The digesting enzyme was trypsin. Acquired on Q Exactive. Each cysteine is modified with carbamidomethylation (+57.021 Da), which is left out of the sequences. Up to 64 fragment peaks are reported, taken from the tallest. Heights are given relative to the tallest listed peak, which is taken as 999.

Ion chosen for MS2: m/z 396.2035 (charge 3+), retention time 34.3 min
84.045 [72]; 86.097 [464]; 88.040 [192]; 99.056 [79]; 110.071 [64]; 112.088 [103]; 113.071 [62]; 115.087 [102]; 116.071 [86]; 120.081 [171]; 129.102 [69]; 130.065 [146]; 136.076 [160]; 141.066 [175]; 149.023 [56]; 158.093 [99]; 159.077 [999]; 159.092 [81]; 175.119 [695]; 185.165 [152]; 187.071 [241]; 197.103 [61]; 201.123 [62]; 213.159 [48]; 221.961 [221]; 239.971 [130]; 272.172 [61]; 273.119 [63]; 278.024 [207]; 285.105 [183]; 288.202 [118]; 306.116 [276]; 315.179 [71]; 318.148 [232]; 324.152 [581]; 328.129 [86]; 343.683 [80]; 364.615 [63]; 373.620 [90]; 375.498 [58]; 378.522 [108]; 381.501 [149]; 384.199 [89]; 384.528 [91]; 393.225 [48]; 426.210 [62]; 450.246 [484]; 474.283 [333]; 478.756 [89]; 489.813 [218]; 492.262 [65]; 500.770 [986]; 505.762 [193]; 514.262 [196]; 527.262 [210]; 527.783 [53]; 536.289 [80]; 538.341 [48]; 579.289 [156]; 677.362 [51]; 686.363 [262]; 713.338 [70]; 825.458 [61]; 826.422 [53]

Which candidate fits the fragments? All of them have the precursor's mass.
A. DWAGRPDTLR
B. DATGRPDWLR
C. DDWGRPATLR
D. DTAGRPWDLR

Option B: DATGRPDWLR.

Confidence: 99%
Annotated peaks: imm L/I = 86.097, a1 = 88.040, imm R-NH3 = 112.088, y1-NH3 = 158.093, a2 = 159.077, imm W = 159.092, y1 = 175.119, b2 = 187.071, y2 = 288.202, int(TGR) = 315.179, y5^2 = 343.683, int(GRPD) = 426.210, y7^2 = 450.246, y3 = 474.283, y8-NH3^2 = 492.262, y8^2 = 500.770, y9^2 = 536.289, y5 = 686.363